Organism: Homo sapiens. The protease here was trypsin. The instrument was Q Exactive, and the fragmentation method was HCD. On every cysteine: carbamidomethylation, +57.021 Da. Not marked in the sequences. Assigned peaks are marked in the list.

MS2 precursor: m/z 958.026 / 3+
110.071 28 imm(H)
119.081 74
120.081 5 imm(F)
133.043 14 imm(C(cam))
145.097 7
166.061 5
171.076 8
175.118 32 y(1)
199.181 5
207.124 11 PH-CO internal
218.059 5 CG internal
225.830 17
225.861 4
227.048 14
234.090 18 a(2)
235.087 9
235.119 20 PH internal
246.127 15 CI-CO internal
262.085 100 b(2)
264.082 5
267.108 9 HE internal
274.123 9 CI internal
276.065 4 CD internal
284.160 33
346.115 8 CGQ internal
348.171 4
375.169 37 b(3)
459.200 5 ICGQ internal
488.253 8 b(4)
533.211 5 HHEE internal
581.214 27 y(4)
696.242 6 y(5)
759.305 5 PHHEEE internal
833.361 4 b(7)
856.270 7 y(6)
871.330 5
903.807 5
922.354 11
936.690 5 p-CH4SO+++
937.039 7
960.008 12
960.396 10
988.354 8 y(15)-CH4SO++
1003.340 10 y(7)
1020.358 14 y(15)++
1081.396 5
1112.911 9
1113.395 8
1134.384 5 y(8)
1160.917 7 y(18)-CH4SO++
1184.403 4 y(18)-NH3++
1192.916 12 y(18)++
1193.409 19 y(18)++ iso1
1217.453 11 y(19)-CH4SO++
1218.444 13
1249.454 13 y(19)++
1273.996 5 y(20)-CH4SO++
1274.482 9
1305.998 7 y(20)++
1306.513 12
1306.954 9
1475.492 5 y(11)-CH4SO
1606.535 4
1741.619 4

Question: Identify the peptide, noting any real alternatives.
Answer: TCIICGQPHHEEEM[Oxidation]MFCDMCDR
Assignment confidence: 90%
Could also be: TCIICGQPHHEEEMM[Oxidation]FCDMCDR (5%)
The fragments leave the site open.

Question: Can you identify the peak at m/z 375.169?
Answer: The ion b(3) gives the peak at m/z 375.169; it corresponds to the first 3 residues (TCI), charge 1+.

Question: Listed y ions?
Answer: y1, y4, y5, y6, y7, y8, y15, y18, y19 and y20.